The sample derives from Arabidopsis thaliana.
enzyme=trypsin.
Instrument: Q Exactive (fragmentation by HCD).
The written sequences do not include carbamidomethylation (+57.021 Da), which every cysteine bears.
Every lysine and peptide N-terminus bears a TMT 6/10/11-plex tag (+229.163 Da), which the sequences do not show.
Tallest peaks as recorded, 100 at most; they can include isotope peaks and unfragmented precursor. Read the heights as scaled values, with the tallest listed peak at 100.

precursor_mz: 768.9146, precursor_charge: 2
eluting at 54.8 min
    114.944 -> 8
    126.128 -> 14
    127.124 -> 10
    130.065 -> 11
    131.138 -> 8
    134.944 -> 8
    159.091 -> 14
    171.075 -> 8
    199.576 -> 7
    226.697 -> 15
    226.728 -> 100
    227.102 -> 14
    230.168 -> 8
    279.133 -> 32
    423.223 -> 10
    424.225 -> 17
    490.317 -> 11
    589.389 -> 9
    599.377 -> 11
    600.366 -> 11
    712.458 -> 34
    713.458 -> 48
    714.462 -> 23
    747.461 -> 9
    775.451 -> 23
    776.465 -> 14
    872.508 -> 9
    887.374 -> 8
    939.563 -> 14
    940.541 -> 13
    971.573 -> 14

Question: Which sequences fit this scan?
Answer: LFVGEPVWTPY
Match probability: 0.99

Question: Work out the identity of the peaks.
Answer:
279.133 → y(2)
775.451 → b(5)
971.573 → b(7)
159.091 → imm W
126.128 → reporter ion
776.465 → b(5)+i
490.317 → b(2)
127.124 → reporter ion
589.389 → b(3)
872.508 → b(6)
747.461 → a(5)
230.168 → intact tag
131.138 → reporter ion

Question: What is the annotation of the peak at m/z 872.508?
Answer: Identity of m/z 872.508: b(6) - the first 6 residues (LFVGEP), charge 1+.

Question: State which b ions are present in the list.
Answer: b2, b3, b5, b6 and b7.

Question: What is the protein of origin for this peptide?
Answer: Acireductone dioxygenase 2 (ARD2, Q8GXE2), residues 159 to 169; the same sequence is also encoded elsewhere (other genes: 11).

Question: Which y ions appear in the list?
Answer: y2.